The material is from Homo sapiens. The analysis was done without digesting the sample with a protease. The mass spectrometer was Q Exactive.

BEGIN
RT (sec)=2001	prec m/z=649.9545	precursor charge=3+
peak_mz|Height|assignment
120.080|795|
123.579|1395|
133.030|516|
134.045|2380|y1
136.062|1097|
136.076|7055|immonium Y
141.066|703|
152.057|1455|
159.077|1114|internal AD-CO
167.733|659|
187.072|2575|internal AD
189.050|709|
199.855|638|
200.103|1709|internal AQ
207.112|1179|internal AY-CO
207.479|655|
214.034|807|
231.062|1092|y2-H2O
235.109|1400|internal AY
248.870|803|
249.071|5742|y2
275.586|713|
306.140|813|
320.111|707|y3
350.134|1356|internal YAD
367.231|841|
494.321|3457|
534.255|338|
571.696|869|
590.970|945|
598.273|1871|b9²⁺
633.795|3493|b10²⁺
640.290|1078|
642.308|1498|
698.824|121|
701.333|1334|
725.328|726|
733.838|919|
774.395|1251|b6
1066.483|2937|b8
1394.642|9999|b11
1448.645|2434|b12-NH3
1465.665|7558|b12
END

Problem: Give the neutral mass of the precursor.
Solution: 1946.842 Da, obtained as 3 × (m/z − 1.00728).

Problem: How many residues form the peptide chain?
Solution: 16 amino acid residues.

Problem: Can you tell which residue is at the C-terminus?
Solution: Aspartate, symbol D.

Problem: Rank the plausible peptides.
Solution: NKRM(+15.99)VEYEEAQAYADD (firm)

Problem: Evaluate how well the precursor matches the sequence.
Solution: Theoretical m/z = 649.9512, thus error = +5.2 ppm.

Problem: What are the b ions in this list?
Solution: b6, b8, b9, b10, b11 and b12.